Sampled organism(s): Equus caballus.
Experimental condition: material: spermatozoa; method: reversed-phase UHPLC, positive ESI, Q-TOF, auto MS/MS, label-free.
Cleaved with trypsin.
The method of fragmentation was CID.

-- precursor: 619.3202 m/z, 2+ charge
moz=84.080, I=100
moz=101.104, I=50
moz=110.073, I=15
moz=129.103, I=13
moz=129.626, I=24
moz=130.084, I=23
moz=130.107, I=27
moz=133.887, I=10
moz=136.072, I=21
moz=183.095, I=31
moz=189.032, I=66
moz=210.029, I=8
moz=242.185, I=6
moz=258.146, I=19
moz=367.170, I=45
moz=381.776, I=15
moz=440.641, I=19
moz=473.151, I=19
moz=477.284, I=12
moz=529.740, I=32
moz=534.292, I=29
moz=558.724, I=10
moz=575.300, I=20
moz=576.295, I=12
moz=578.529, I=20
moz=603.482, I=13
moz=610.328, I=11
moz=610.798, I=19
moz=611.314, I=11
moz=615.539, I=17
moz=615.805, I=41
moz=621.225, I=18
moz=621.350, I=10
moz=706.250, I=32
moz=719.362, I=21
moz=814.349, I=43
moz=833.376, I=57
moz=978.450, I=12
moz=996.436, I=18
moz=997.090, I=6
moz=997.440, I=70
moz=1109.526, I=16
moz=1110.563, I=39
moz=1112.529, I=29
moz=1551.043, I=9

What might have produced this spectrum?
#1 KIYEEEGLEK	almost certain, 99%

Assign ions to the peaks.
y5 (575.30), y7 (833.38), y8 (996.44), y9 (1109.53), b2 (242.19), b4 (534.29), y1-NH3 (130.08), y2-H2O (258.15), y8-H2O (978.45), parent-NH3++ (610.80), Imm-K-NH3 (84.08), Imm-Y (136.07)

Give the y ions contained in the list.
y5, y7, y8 and y9.